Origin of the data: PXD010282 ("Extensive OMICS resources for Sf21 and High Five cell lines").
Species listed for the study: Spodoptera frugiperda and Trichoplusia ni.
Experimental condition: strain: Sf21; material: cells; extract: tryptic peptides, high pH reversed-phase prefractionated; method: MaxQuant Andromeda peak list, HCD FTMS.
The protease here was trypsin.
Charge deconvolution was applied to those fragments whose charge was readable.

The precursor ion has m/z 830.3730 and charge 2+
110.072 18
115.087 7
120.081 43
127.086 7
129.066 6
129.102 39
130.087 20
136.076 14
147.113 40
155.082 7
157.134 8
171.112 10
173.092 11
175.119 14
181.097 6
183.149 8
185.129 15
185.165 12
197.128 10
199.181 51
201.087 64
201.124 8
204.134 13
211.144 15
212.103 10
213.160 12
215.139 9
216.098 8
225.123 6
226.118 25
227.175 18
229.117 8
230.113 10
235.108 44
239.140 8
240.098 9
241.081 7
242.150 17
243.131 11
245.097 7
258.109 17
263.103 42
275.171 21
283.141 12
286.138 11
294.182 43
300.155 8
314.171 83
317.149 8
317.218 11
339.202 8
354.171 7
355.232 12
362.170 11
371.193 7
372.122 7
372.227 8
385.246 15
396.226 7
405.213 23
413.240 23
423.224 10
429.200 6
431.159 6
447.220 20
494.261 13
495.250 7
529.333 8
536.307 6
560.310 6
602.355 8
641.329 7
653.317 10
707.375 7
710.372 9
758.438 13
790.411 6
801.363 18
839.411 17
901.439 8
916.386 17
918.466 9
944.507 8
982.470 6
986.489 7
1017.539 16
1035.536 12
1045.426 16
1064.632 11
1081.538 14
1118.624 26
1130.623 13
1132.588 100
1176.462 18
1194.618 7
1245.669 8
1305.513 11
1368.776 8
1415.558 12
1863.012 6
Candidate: LLQEMEDC(cam)FAEFK 99%
Calculated monoisotopic mass: 1658.7320 Da
Share of listed intensity explained: 27%
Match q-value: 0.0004
Assignments: Imm-F (120.081); y1-H2O (129.102); y1-NH3 (130.087); y1 (147.113); a2 (199.181); b2 (227.175); y2 (294.182); b3 (355.232); LQE internal (371.193); y3-H2O (405.213); y3 (423.224); y4 (494.261); y5 (641.329); y6 (801.363); y7 (916.386); y8 (1045.426); y9 (1176.462); y10 (1305.513); y11-H2O (1415.558)